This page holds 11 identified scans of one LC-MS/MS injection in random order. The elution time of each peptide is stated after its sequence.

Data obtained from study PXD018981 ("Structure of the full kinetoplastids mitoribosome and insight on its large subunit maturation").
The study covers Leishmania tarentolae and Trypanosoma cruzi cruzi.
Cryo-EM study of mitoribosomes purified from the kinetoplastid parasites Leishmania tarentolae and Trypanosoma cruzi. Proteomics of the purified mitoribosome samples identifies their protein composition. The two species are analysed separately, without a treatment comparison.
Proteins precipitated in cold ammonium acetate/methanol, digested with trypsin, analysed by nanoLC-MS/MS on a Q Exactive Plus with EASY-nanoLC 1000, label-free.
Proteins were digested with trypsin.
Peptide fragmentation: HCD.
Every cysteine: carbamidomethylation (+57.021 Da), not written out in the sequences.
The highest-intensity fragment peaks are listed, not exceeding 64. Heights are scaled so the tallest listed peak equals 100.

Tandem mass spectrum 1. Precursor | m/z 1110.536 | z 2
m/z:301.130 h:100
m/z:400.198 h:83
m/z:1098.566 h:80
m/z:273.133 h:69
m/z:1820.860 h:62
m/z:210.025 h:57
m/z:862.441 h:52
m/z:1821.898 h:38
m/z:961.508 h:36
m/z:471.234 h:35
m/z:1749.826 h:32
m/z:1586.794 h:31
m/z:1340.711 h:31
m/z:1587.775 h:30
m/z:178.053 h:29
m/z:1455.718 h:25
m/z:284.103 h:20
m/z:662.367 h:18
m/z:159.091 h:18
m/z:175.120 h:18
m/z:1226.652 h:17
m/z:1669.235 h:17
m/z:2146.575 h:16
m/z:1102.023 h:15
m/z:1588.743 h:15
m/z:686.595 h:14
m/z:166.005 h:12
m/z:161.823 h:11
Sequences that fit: {"NWVAYMDNKHVAESLWTR": "99%"}
Matched peaks:
175.12 y1
662.37 y5
862.44 y7
961.51 y8
1098.57 y9
1226.65 y10
1340.71 y11
1455.72 y12
1586.79 y13
1749.83 y14
1820.86 y15
301.13 b2
400.20 b3
471.23 b4
284.10 b2-NH3
273.13 a2
1102.02 p-NH3(2+)
159.09 immonium W
RT (min): 122.9

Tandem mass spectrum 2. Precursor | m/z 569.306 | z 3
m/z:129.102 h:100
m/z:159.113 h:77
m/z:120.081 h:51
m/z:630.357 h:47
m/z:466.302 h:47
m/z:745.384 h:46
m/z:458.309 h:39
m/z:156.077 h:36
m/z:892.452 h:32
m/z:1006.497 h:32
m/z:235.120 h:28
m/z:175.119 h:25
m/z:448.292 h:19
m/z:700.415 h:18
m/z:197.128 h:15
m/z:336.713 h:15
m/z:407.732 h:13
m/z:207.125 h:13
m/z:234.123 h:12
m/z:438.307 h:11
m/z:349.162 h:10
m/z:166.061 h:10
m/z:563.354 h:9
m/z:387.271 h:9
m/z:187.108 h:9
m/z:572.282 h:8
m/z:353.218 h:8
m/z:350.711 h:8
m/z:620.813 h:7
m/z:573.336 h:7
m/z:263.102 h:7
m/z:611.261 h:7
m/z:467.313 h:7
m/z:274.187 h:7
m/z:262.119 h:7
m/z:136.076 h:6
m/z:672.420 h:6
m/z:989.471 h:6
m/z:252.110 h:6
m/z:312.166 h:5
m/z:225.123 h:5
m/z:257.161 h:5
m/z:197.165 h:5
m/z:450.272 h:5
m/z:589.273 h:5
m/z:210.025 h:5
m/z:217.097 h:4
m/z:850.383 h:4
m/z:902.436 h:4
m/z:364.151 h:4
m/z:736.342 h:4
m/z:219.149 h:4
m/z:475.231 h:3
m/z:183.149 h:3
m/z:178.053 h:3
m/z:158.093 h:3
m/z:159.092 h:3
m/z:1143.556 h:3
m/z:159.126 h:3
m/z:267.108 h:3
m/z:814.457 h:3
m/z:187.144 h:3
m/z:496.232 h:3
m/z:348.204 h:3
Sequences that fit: {"(-17.03)-QLKLPHNFDGDALVR": "99%"}
Matched peaks:
175.12 y1
274.19 y2
387.27 y3
458.31 y4
573.34 y5
630.36 y6
745.38 y7
892.45 y8
1006.50 y9
1143.56 y10
572.28 y10(2+)
620.81 y11(2+)
225.12 b2
353.22 b3
466.30 b4
563.35 b5
700.42 b6
350.71 b6(2+)
814.46 b7
407.73 b7(2+)
158.09 y1-NH3
257.16 y2-NH3
989.47 y9-NH3
448.29 b4-H2O
197.13 a2
438.31 a4
672.42 a6
207.13 internal PH-CO
234.12 internal NF-CO
235.12 internal PH
252.11 internal HN
262.12 internal NF
263.10 internal FD
348.20 internal LPH
349.16 internal PHN
496.23 internal PHNF
611.26 internal PHNFD
120.08 immonium F
Looks chimeric with: SVFDTLHEKQLQNFNYGVH, 4+, precursor 569.78. Ions: y1 156.08, b2 187.11, y3 312.17, y4 475.23, y5 589.27, y6 736.34, y7 850.38
RT (min): 114.1

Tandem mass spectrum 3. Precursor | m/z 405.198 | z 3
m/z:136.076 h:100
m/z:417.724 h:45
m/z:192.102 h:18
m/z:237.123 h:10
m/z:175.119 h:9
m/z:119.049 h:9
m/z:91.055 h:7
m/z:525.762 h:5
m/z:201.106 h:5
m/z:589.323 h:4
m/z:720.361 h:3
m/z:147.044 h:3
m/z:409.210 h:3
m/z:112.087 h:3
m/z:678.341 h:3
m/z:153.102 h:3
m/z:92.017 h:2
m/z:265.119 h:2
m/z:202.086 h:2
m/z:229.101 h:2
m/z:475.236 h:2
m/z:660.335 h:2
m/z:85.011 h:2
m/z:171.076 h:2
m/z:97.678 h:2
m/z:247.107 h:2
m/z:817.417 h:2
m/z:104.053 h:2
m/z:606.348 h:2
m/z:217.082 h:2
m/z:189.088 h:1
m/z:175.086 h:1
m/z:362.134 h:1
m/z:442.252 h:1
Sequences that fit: {"YTDPMFQRR": "99%"}
Matched peaks:
175.12 y1
606.35 y4
417.72 y6(2+)
475.24 y7(2+)
525.76 y8(2+)
265.12 b2
442.25 y3-NH3
589.32 y4-NH3
720.36 y5-NH3
817.42 y6-NH3
409.21 y6-NH3(2+)
247.11 b2-H2O
362.13 b3-H2O
237.12 a2
189.09 internal TD-CO
201.11 internal PM-CO
217.08 internal TD
229.10 internal PM
104.05 immonium M
112.09 immonium R-NH3
136.08 immonium Y
RT (min): 60.2

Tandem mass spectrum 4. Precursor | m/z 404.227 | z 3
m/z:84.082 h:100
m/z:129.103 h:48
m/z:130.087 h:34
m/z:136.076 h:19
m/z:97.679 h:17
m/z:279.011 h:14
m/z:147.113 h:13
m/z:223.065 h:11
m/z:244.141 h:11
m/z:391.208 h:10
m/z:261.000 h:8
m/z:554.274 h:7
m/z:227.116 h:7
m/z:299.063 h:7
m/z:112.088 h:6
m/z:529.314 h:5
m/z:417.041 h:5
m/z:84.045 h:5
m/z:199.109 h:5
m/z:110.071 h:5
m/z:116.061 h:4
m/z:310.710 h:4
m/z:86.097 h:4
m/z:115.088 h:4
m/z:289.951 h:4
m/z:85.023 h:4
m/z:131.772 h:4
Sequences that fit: {"SRFYKRPEK": "99%"}
Matched peaks:
147.11 y1
529.31 y4
244.14 b2
391.21 b3
554.27 b4
129.10 y1-H2O
130.09 y1-NH3
227.12 b2-NH3
84.05 immonium E-H2O
84.08 immonium K-NH3
112.09 immonium R-NH3
136.08 immonium Y
RT (min): 28.0

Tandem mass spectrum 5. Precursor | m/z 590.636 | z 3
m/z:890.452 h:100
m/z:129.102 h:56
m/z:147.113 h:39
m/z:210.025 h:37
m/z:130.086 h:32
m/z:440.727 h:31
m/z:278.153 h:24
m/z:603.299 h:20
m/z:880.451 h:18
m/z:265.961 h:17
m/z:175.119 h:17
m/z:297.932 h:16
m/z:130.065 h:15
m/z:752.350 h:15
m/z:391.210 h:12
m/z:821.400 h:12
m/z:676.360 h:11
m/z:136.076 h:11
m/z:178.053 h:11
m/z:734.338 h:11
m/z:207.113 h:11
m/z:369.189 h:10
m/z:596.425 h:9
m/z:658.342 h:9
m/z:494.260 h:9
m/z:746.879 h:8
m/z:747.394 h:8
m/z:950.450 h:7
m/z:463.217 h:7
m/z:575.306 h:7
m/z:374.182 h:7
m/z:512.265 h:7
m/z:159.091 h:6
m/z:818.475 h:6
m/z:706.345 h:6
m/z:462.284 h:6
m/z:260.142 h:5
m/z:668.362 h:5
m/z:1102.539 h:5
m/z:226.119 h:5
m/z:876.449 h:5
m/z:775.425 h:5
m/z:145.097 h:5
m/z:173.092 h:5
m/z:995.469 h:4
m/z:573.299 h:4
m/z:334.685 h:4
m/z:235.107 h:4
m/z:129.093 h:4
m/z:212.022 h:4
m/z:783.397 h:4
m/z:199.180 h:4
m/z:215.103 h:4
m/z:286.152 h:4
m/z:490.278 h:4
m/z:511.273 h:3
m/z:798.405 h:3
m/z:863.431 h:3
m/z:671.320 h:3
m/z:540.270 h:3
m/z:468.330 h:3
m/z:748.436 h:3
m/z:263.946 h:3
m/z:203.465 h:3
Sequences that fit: {"AYRVWVDPDRPHMK": "99%"}
Matched peaks:
147.11 y1
278.15 y2
512.27 y4
668.36 y5
334.69 y5(2+)
783.40 y6
880.45 y7
440.73 y7(2+)
995.47 y8
235.11 b2
391.21 b3
490.28 b4
676.36 b5
775.43 b6
890.45 b7
494.26 b8(2+)
1102.54 b9
746.88 b12(2+)
129.10 y1-H2O
130.09 y1-NH3
260.14 y2-H2O
863.43 y7-NH3
374.18 b3-NH3
658.34 b5-H2O
207.11 a2
462.28 a4
215.10 internal VD
369.19 internal PDR
603.30 internal PDRPH
734.34 internal PDRPHM
136.08 immonium Y
159.09 immonium W
Looks chimeric with: RVVLKPQEYFAQHR, 3+, precursor 591.00. Ions: y1 175.12, b4 468.33, y4 511.27, b5 596.43, y6 821.40, y7 950.45
RT (min): 72.0

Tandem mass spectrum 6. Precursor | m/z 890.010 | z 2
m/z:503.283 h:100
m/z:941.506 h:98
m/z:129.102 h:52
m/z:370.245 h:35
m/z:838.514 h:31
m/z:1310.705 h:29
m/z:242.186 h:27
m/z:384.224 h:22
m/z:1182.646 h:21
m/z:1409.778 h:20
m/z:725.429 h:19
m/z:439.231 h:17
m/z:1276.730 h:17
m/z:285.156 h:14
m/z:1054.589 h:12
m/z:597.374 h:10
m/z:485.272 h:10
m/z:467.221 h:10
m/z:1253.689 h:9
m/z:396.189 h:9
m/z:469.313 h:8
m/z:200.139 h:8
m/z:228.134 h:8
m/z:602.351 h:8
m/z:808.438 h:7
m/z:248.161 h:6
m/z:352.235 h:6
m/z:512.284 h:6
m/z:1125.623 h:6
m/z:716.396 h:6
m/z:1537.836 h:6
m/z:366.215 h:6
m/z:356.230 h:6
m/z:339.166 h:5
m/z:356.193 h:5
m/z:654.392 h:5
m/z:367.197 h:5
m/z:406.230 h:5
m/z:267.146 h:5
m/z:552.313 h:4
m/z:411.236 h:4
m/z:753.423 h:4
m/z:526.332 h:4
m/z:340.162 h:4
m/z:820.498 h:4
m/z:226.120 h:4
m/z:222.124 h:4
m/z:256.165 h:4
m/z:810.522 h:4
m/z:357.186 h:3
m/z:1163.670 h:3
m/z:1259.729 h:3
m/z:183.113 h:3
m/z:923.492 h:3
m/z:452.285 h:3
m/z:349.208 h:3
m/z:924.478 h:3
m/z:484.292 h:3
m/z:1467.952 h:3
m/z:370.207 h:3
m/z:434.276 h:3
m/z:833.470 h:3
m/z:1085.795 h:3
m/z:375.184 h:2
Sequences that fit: {"IKQVGAGAIPQNVPGTTK": "99%"}
Matched peaks:
248.16 y2
349.21 y3
406.23 y4
503.28 y5
602.35 y6
716.40 y7
941.51 y9
1054.59 y10
1125.62 y11
1182.65 y12
1253.69 y13
1310.71 y14
1409.78 y15
1537.84 y16
833.47 y17(2+)
242.19 b2
370.25 b3
469.31 b4
526.33 b5
597.37 b6
654.39 b7
725.43 b8
838.51 b9
1276.73 b13
129.10 y1-H2O
485.27 y5-H2O
923.49 y9-H2O
924.48 y9-NH3
352.24 b3-H2O
452.29 b4-NH3
820.50 b9-H2O
808.44 b17-NH3(2+)
810.52 a9
200.14 internal QV-CO
226.12 internal PQ
228.13 internal QV
285.16 internal QVG
340.16 internal PQN
356.19 internal QVGA
356.23 internal KQV
439.23 internal PQNV
RT (min): 68.4

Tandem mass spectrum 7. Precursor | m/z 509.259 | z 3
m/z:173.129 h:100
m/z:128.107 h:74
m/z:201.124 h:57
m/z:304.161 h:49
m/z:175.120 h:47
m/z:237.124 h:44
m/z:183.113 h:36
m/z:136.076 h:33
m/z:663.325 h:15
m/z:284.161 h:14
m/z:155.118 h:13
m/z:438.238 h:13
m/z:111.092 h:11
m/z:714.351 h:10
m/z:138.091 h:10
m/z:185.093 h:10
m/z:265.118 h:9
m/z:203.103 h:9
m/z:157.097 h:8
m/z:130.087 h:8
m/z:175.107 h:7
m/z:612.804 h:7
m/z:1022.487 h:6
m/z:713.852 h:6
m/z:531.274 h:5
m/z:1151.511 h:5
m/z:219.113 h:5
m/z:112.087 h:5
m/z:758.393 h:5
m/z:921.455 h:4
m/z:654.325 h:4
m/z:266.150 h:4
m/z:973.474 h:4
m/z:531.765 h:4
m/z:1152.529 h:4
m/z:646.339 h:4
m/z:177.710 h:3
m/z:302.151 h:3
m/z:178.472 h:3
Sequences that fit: {"VTTYADGTKREER": "99%"}
Matched peaks:
175.12 y1
304.16 y2
438.24 y7(2+)
531.27 y9(2+)
612.80 y10(2+)
663.33 y11(2+)
713.85 y12(2+)
201.12 b2
973.47 y8-NH3
654.33 y11-H2O(2+)
183.11 b2-H2O
284.16 b3-H2O
173.13 a2
175.11 internal TT-CO
185.09 internal TT-H2O
203.10 internal TT
237.12 internal TY-CO
265.12 internal TY
112.09 immonium R-NH3
136.08 immonium Y
714.35 y12(2+) M+1
RT (min): 23.5

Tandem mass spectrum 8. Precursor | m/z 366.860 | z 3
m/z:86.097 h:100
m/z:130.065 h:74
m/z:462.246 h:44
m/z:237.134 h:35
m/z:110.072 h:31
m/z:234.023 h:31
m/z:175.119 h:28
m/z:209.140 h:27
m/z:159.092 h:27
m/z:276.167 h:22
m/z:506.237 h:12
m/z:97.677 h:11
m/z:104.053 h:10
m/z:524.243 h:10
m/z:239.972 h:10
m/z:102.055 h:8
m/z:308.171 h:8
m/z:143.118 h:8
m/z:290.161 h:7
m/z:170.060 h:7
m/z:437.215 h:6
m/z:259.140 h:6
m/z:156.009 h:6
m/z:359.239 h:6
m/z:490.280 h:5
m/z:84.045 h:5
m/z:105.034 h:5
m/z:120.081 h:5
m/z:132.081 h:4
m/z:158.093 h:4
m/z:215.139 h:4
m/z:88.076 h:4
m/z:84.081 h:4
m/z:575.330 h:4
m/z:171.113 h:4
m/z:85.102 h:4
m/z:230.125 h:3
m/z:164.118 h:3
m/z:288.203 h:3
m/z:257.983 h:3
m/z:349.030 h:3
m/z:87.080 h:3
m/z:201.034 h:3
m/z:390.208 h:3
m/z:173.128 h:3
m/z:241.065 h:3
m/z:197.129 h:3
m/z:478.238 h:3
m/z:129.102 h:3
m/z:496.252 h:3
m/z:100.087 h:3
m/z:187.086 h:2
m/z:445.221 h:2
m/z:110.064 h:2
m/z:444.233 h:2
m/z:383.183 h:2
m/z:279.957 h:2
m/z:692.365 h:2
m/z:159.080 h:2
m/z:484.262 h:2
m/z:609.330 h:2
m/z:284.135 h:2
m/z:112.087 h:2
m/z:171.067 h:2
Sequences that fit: {"HVAESLWTR": "99%"}
Matched peaks:
175.12 y1
276.17 y2
462.25 y3
575.33 y4
237.13 b2
308.17 b3
437.22 b4
524.24 b5
158.09 y1-NH3
259.14 y2-NH3
444.23 y3-H2O
445.22 y3-NH3
110.06 b2-H2O(2+)
290.16 b3-H2O
506.24 b5-H2O
209.14 a2
496.25 a5
143.12 internal VA-CO
171.11 internal VA
84.05 immonium E-H2O
86.10 immonium L/I
102.06 immonium E
110.07 immonium H
112.09 immonium R-NH3
159.09 immonium W
RT (min): 64.0

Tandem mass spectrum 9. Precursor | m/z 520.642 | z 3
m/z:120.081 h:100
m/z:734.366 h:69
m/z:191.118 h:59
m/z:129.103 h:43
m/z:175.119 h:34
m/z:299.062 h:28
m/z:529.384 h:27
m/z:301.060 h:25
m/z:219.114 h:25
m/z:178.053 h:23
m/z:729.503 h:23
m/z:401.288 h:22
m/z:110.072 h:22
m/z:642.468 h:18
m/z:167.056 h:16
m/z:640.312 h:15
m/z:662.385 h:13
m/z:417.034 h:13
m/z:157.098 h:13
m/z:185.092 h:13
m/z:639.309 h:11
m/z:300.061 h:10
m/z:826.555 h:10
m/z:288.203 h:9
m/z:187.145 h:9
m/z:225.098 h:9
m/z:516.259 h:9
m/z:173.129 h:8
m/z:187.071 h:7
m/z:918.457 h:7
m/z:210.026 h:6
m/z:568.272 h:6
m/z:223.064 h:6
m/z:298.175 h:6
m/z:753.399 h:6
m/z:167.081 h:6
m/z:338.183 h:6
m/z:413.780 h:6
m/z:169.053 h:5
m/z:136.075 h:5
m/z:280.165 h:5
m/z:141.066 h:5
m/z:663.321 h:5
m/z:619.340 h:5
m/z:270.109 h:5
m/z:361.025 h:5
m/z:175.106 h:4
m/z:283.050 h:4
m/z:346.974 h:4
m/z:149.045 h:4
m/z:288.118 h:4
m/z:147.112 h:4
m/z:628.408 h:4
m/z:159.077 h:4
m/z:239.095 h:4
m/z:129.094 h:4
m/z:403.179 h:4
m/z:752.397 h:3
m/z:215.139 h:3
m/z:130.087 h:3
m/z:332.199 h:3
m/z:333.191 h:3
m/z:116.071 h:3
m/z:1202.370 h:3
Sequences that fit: {"AFIMRDPSLKILR": "99%"}
Matched peaks:
175.12 y1
288.20 y2
401.29 y3
529.38 y4
642.47 y5
729.50 y6
826.56 y7
413.78 y7(2+)
219.11 b2
332.20 b3
619.34 b5
734.37 b6
918.46 b8
191.12 a2
157.10 internal PS-CO
167.08 internal PS-H2O
185.09 internal PS
280.17 internal PSL-H2O
298.18 internal PSL
403.18 internal MRD
516.26 internal IMRD
120.08 immonium F
RT (min): 100.9

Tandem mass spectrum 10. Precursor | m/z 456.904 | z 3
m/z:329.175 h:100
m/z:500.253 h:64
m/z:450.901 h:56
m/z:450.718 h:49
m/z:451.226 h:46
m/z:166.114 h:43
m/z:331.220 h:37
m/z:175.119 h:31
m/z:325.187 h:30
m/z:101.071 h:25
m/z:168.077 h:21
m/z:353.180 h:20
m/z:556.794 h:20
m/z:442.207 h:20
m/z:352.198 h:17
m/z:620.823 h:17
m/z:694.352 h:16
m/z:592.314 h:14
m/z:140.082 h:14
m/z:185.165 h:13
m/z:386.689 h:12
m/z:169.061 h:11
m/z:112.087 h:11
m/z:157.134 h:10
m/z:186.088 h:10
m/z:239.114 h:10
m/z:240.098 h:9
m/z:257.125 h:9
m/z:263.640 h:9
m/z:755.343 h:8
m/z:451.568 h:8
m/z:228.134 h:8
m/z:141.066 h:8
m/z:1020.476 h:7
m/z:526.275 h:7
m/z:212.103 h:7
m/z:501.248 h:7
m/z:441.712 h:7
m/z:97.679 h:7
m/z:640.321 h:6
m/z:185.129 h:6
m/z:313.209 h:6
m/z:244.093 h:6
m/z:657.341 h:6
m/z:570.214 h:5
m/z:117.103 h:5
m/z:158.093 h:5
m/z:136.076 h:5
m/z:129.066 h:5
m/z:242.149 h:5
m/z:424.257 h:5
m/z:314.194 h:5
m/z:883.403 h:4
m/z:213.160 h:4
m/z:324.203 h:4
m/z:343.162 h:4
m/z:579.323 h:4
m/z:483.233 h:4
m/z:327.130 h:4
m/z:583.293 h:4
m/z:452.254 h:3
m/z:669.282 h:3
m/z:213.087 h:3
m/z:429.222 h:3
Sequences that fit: {"QGALVQDGGPDRR": "99%"}
Matched peaks:
175.12 y1
331.22 y2
166.11 y2(2+)
657.34 y6
329.18 y6(2+)
386.69 y7(2+)
450.72 y8(2+)
500.25 y9(2+)
556.79 y10(2+)
592.31 y11(2+)
620.82 y12(2+)
186.09 b2
257.13 b3
313.21 y2-H2O
314.19 y2-NH3
429.22 y3-NH3
526.28 y4-NH3
263.64 y4-NH3(2+)
583.29 y5-NH3
640.32 y6-NH3
755.34 y7-NH3
883.40 y8-NH3
441.71 y8-H2O(2+)
442.21 y8-NH3(2+)
168.08 b2-H2O
169.06 b2-NH3
239.11 b3-H2O
240.10 b3-NH3
352.20 b4-H2O
353.18 b4-NH3
452.25 b5-NH3
579.32 b6-H2O
694.35 b7-H2O
1020.48 b11-H2O
101.07 a1
158.09 a2
450.90 p-H2O(3+)
451.23 p-NH3(3+)
129.07 internal GA
157.13 internal AL-CO
185.13 internal AL
185.17 internal LV-CO
212.10 internal GGP
213.09 internal PD
213.16 internal LV
228.13 internal VQ
242.15 internal GAL
244.09 internal QD
327.13 internal DGGP
343.16 internal VQD
112.09 immonium R-NH3
RT (min): 34.8

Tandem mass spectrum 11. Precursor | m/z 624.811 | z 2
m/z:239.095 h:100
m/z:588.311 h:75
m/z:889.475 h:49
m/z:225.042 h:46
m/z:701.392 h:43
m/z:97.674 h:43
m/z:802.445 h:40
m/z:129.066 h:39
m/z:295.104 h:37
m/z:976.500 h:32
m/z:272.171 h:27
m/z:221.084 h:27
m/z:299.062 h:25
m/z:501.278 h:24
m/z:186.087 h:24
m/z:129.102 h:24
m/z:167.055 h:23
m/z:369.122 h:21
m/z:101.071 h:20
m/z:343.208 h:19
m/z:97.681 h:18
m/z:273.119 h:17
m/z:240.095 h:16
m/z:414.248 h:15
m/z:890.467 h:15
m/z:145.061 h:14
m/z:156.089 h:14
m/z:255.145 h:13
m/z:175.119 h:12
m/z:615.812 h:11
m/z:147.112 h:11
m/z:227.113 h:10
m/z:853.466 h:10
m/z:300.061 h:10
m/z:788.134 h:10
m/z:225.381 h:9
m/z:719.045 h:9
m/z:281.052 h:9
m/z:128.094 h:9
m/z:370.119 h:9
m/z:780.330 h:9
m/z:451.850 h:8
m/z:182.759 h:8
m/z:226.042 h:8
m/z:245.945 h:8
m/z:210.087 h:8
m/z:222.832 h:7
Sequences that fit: {"GAGSSSTLSSAAPR": "99%"}
Matched peaks:
175.12 y1
272.17 y2
343.21 y3
414.25 y4
501.28 y5
588.31 y6
701.39 y7
802.45 y8
889.48 y9
976.50 y10
129.07 b2
186.09 b3
273.12 b4
255.15 y2-NH3
101.07 a2
615.81 p-H2O(2+)
145.06 internal GS
RT (min): 40.5